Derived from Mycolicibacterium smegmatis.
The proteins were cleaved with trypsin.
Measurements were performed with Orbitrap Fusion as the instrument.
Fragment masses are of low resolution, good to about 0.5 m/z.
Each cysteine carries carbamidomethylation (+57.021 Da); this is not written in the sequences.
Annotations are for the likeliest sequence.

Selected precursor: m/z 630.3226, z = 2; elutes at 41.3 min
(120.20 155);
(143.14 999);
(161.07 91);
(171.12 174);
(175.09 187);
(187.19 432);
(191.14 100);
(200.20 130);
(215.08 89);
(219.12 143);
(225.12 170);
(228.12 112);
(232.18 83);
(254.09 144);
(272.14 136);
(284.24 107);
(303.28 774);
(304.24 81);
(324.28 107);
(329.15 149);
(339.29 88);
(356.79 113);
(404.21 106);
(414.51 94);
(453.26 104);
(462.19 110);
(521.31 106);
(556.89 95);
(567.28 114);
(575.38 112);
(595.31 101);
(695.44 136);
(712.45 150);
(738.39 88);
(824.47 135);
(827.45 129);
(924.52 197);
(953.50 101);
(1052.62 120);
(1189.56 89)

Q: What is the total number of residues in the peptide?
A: 11 amino acid residues.

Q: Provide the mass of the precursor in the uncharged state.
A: It comes to 1258.631 Da, via (m/z − 1.00728) × 2.

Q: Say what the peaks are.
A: {"175.09": "y1", "712.45": "y6", "219.12": "b2", "695.44": "y6-17", "827.45": "y7", "356.79": "y6^2", "575.38": "y5", "462.19": "y4", "521.31": "y9^2", "191.14": "a2", "556.89": "y10^2", "414.51": "y7^2", "215.08": "y2-17", "232.18": "y2"}

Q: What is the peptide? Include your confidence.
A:
  FATLDHLTEGR (confident)

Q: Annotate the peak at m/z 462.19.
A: It is y4 at m/z 462.19: the last 4 residues (TEGR), charge 1+.

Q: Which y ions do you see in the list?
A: y1, y2, y4, y5, y6, y7, y9 and y10.

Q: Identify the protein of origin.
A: Xenobiotic compound monooxygenase, DszA family (MSMEI_1999, I7FA90), residues 118 to 128.

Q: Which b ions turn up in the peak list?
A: b2.